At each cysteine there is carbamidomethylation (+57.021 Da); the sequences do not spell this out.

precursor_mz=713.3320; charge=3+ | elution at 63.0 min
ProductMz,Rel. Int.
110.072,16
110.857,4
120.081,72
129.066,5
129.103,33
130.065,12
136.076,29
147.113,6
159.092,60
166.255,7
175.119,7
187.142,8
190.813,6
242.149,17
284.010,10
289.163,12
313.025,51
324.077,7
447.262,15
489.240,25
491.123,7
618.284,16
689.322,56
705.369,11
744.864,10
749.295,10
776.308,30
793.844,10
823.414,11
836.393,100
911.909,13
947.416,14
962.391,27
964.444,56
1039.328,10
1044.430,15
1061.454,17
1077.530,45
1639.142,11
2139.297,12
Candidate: QSSAESDAWVLQFAEAENR [very strong]
Mods: none
Chemical formula: C91H136N26O34
Calculated mass: 2136.9712 Da
Matched intensity: 65%
Bond coverage: 10 of 18
Organism: Homo sapiens
Precursor neutral mass: 2136.974 Da
Residues the ladder does not order: Q1-A8, A16-E17
What each peak is: 120.081: F immonium, 159.092: W immonium, 175.119: y1, 242.149: internal LQ, 289.163: y2, 489.240: y4, 618.284: y5, 689.322: y6, 776.308: b8, 836.393: y7, 947.416: y8-NH3, 962.391: b9, 964.444: y8, 1044.430: b10-NH3, 1061.454: b10, 1077.530: y9

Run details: The sample comes from Homo sapiens. Cleaved with trypsin. For these spectra the fragmentation method was HCD.